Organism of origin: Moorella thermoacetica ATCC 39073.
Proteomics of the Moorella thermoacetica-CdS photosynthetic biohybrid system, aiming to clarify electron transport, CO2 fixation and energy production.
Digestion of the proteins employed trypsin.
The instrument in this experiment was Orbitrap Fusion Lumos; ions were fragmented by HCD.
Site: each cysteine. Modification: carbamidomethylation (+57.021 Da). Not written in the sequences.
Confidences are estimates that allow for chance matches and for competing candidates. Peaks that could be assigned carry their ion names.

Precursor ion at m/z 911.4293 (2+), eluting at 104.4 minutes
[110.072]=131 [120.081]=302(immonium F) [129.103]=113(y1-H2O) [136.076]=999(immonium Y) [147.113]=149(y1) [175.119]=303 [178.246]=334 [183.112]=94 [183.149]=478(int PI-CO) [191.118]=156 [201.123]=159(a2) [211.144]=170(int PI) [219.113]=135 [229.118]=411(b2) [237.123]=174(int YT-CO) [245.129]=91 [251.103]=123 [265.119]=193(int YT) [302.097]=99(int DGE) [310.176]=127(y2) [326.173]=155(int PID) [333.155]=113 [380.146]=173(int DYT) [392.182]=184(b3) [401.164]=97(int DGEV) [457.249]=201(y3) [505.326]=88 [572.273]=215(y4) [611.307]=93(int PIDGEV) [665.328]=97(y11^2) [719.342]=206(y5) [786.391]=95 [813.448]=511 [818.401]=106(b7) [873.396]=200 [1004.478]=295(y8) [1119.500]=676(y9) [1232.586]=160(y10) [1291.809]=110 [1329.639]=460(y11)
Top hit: IDYTPIDGEVFDFYK - 90%
Mods: none | Elemental formula: C87H120N16O27 | Calculated mass: 1820.8509 Da | Explained intensity: 72% | Cleavages seen: 11 of 14 | Neutral mass: 1820.844 Da